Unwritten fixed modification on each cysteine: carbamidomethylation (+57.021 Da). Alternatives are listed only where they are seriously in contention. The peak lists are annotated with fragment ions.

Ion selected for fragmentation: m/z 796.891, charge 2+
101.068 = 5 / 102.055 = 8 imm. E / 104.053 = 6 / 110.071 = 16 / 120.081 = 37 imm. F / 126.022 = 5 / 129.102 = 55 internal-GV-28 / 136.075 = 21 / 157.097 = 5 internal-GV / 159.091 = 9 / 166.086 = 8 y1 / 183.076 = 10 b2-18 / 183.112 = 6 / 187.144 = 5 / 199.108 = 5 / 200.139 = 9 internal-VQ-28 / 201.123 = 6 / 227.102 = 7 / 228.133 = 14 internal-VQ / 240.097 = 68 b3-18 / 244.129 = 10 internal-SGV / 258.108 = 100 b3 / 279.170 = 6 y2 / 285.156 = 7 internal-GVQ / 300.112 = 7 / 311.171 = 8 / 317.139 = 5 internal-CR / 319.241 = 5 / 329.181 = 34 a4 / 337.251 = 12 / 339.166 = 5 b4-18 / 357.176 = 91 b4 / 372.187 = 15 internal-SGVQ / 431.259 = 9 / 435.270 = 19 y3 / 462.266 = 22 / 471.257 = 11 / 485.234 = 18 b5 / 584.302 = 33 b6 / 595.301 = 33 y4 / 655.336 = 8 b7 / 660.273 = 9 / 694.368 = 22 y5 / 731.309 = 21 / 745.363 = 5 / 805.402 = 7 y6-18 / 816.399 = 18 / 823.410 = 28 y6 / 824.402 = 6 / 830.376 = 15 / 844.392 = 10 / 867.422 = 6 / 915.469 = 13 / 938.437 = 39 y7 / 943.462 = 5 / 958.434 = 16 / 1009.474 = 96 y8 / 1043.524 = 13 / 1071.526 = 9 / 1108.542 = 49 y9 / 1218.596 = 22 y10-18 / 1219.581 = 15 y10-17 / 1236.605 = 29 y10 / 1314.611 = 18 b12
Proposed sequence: [+42.0106]-ASGVQVADEVCRIF
Assignment confidence: 99%
Other candidates: none close
Modified residues: acetylation on the N-terminus; Monoisotopic mass: 1591.7664 Da; From protein: Destrin (Dstn, Q9R0P5); Taxon: Mus musculus; Order not fixed by the main ion series: A1-G3

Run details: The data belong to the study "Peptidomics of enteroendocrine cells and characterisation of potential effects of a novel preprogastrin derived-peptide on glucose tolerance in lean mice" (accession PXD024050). The sample is from Mus musculus. The peptides were not produced by a protease digestion step. Mass spectrometer used: Q Exactive.